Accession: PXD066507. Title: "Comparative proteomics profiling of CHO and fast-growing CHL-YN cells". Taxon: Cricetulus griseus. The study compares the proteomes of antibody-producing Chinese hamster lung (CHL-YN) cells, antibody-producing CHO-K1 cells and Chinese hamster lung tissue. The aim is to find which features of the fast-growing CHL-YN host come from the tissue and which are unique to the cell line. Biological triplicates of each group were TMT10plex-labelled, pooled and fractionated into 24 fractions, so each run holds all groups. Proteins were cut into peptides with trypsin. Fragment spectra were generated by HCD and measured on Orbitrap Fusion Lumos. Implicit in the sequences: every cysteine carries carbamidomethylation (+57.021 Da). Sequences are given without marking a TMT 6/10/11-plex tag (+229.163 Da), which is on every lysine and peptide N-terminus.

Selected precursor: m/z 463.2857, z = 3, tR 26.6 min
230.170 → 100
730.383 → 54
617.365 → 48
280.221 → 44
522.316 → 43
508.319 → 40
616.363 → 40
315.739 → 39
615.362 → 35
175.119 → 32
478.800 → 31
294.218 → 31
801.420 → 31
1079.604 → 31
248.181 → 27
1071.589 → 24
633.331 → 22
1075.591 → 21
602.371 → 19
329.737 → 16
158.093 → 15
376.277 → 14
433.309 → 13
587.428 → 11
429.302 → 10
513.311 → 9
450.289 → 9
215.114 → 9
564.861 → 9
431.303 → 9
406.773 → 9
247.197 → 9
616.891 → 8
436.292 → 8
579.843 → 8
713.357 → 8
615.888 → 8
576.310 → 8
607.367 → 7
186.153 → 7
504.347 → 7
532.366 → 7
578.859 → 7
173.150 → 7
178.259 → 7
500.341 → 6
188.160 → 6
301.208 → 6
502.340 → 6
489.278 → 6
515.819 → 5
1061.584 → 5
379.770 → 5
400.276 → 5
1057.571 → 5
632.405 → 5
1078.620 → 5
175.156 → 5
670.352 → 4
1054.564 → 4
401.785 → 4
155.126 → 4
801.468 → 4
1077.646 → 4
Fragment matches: y1-NH3 = 158.093; y1 = 175.119; y2-NH3 = 215.114; whole tag = 230.170; b1++ = 294.218; b2++ = 329.737; b4++ = 406.773; b5++ = 450.289; b6++ = 478.800; y5 = 489.278; b7-H2O++ = 513.311; b7++ = 522.316; y6 = 576.310; b8++ = 578.859; b1 = 587.428; b9++ = 607.367; y7 = 633.331; y8-NH3 = 713.357; y8 = 730.383; y9 = 801.420
Possible sequences:
  KAPGSGSLGR, very high
PTMs: only the fixed ones
Formula: C54[13C]8H108N16[15N]2O17
Monoisotopic mass: 1386.8349 Da
Cleavages seen: 9 of 9
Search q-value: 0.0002
Neutral mass: 1386.835 Da